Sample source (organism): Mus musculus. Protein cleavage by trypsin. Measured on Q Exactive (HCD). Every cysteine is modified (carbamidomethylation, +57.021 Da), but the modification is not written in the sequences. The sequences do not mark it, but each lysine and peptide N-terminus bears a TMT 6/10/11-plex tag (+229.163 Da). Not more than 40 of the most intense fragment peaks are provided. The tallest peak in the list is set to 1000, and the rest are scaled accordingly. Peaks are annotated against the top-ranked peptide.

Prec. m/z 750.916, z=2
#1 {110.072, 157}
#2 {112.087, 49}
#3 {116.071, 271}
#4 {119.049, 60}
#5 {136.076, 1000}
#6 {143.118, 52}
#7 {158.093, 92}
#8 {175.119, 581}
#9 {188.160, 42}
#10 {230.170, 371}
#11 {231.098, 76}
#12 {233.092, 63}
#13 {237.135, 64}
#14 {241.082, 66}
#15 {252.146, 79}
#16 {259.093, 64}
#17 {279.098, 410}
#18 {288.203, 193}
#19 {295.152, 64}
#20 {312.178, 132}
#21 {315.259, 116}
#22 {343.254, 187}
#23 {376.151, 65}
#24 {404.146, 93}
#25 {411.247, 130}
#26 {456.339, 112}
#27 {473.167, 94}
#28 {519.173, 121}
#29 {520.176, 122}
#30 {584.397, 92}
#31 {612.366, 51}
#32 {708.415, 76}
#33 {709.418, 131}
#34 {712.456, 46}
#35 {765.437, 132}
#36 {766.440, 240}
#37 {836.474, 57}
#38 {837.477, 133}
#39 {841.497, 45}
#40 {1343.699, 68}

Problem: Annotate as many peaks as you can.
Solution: y(1) = 175.119 | y(2) = 288.203 | b(1) = 343.254 | b(2) = 456.339 | b(3) = 584.397 | b(4) = 712.456 | b(5) = 841.497 | y(1)-NH3 = 158.093 | a(1) = 315.259 | imm. R-NH3 = 112.087 | tag ion = 230.170

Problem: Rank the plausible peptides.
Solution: LLQQENEELR (prob. 0.99)